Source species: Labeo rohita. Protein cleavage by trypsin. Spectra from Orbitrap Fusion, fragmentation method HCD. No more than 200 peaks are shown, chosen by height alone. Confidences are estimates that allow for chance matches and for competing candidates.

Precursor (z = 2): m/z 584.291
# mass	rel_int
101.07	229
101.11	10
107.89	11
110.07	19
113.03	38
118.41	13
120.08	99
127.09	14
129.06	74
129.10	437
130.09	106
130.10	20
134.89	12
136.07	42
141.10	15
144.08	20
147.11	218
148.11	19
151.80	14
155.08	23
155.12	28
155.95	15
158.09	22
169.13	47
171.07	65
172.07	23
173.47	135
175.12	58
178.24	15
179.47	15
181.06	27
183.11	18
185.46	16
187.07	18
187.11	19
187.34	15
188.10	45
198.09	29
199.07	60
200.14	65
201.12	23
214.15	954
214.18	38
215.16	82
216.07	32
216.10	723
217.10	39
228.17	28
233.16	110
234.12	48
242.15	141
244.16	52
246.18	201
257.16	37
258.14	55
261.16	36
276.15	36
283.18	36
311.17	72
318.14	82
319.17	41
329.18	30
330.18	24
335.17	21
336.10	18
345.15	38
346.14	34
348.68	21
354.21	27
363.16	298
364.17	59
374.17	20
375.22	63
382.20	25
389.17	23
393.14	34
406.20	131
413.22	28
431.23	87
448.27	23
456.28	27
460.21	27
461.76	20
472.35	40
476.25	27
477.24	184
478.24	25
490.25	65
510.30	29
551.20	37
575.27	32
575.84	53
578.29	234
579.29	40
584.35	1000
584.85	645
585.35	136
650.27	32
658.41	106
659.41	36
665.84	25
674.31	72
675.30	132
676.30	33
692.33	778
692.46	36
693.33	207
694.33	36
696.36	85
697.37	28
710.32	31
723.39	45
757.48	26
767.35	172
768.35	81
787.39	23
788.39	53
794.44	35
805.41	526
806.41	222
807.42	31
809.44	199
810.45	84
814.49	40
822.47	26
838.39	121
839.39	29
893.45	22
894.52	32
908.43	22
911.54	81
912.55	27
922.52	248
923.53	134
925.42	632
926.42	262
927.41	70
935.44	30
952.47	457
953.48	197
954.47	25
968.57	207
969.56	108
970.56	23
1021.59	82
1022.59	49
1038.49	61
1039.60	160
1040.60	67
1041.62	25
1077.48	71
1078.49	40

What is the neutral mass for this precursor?
The neutral mass is 1166.567 Da, from (m/z − 1.00728) × 2.

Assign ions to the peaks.
- imm F, 120.08
- y(1)-NH3+, 158.09
- y(1)+, 175.12
- a(2)+, 188.10
- b(2)-H2O+, 198.09
- b(2)-NH3+, 199.07
- b(2)+, 216.10
- b(2)+ isotope, 217.10
- int. LNT-H2O, 311.17
- y(3)+, 319.17
- int. LNT, 329.18
- a(3)+, 335.17
- b(3)-H2O+, 345.15
- b(3)-NH3+, 346.14
- b(3)+, 363.16
- b(3)+ isotope, 364.17
- int. NTAS, 374.17
- y(4)-NH3+, 389.17
- y(4)+, 406.20
- y(5)-NH3+, 460.21
- b(4)+, 476.25
- y(5)+, 477.24
- y(5)+ isotope, 478.24
- y(6)+, 578.29
- y(6)+ isotope, 579.29
- b(6)-NH3+, 674.31
- y(7)-NH3+, 675.30
- y(7)-NH3+ isotope, 676.30
- y(7)+, 692.33
- y(7)+ isotope, 693.33
- y(7)+ 2nd isotope, 694.33
- y(8)-NH3+, 788.39
- y(8)+, 805.41
- y(8)+ isotope, 806.41
- y(8)+ 2nd isotope, 807.42
- y(9)+, 952.47
- y(9)+ isotope, 953.48
- y(9)+ 2nd isotope, 954.47

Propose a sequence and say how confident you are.
TNFLNTASGSR, probability 0.99
Apparently also in the isolation window: KAGPGVGELIVK/2 at m/z 584.36, with y(1)+ 147.11, b(2)+ 200.14, y(2)+ 246.18, b(3)+ 257.16, b(4)+ 354.21, y(4)+ 472.35, b(6)+ 510.30, y(6)+ 658.41, b(8)+ 696.36, b(9)+ 809.44, y(8)+ 814.49, y(9)+ 911.54, b(10)+ 922.52, y(10)+ 968.57, b(11)+ 1021.59, y(11)+ 1039.60